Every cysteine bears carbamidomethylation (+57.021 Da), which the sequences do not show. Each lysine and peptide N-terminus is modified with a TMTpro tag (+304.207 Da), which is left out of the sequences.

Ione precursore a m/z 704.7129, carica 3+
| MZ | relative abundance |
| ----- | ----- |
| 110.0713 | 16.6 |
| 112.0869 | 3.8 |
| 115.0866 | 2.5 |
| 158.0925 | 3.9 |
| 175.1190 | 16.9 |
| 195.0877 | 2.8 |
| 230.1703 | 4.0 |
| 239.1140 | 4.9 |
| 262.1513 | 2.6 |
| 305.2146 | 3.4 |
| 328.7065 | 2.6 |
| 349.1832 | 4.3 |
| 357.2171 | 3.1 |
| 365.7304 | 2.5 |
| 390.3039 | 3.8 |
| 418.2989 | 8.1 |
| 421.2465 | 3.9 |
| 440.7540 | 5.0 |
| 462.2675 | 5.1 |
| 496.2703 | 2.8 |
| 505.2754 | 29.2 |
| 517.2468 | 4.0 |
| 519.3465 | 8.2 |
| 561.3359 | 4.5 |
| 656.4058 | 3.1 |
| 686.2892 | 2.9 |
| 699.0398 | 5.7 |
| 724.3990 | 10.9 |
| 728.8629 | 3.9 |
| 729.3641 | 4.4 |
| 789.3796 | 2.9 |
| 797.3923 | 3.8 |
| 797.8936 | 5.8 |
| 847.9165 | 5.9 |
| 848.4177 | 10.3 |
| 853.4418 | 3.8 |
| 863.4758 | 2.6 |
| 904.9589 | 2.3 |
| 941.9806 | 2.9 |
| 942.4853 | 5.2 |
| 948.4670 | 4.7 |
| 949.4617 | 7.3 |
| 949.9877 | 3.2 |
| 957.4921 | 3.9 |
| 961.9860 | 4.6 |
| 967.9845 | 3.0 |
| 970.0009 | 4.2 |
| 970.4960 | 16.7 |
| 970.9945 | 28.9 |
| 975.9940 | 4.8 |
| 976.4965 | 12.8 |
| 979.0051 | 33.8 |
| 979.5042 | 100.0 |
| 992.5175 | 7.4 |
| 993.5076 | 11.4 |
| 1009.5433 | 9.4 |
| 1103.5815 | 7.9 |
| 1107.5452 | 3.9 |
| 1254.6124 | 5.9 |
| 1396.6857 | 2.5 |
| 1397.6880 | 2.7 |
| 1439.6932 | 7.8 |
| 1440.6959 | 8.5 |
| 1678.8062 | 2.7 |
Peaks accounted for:
| m/z | ion |
|---|---|
| 110.07 | imm H |
| 112.09 | imm R-NH3 |
| 158.09 | y1-NH3 |
| 175.12 | y1 |
| 262.15 | y2 |
| 305.21 | whole tag |
| 328.71 | b3++ |
| 349.18 | y3 |
| 357.22 | b4++ |
| 390.30 | a1 |
| 418.30 | b1 |
| 421.25 | b5++ |
| 440.75 | y7++ |
| 462.27 | y4 |
| 496.27 | y8-H2O++ |
| 505.28 | y8++ |
| 519.35 | b2 |
| 561.34 | y5 |
| 656.41 | b3 |
| 699.04 | precursor-NH3+++ |
| 724.40 | y6 |
| 728.86 | y12++ |
| 729.36 | y12++ M+1 |
| 797.39 | y13++ |
| 797.89 | y13++ M+1 |
| 847.92 | y14++ |
| 848.42 | y14++ M+1 |
| 863.48 | y7-NH3 |
| 992.52 | y8-NH3 |
| 1009.54 | y8 |
| 1103.58 | b7 |
| 1107.55 | y9-NH3 |
| 1254.61 | y10-NH3 |
| 1439.69 | y12-NH3 |
| 1440.70 | y12-NH3 M+1 |
Candidate peptides:
- ITHGQFDERYVLSSR (confidence 0.99)
PTMs: only the fixed ones | Elemental formula: C87[13C]7H147N25[15N]2O28 | Precursor mass error: +4.0 ppm | Share of listed intensity explained: 45% | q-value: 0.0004 | Organism: Mus musculus

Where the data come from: Species listed for the study: Acyrthosiphon pisum and Mus musculus. Recorded for this sample: material: tissue membrane protein fraction (pooled TMT mix of six tissues); tmt channels: kidney, heart, brain, liver, brown adipose tissue, white adipose tissue (2 replicates each), tissue mixture; extract: SDC-ACE enriched de-palmitoylated peptides; method: TMTpro labelling, high pH RP fractionation, Orbitrap Exploris 480, HCD; fraction: high pH fraction 04. Digestion protease: trypsin. Fragmentation used: HCD.